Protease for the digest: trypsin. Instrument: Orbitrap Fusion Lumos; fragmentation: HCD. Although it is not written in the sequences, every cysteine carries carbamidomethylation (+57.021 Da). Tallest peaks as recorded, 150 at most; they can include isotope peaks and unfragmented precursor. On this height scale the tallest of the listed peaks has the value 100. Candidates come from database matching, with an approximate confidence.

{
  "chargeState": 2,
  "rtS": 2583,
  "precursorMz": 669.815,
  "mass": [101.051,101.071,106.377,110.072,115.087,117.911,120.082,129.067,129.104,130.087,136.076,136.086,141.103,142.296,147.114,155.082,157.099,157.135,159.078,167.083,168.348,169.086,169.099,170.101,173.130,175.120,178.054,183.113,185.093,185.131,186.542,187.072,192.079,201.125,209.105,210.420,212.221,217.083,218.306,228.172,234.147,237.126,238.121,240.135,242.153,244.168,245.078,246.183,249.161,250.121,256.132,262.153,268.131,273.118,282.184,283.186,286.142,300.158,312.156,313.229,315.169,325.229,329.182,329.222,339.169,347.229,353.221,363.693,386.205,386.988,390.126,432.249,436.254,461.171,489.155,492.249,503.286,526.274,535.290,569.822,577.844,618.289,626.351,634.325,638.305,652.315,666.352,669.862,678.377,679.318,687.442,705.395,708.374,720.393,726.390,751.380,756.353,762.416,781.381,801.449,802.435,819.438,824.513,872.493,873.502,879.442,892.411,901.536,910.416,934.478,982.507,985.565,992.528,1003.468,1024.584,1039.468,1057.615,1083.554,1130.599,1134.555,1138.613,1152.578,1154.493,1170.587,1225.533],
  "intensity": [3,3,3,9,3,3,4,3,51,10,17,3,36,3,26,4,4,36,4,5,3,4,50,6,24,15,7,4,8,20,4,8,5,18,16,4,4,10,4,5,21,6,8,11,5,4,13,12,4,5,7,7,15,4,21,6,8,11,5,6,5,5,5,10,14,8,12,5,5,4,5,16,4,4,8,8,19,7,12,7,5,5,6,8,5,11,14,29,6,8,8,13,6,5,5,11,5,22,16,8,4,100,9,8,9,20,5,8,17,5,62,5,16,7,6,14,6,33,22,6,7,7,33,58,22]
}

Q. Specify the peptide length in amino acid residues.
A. Residue count: 12.

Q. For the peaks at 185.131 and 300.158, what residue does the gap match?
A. Gap: 115.027 | Match: aspartate (D) | Residue mass: 115.027

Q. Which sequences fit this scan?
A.
1. IADEEDYAGEVK, probability 99%

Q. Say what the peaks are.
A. y1-H2O (129.10), y1-NH3 (130.09), Imm-Y (136.08), y1 (147.11), a2 (157.14), b2 (185.13), y2-H2O (228.17), y2 (246.18), internal-GEV-H2O (268.13), internal-GEV (286.14), b3 (300.16), y4 (432.25), y5 (503.29), y6 (666.35), y7 (781.38), y8-H2O (892.41), y8 (910.42), y9 (1039.47), y10 (1154.49), y11 (1225.53)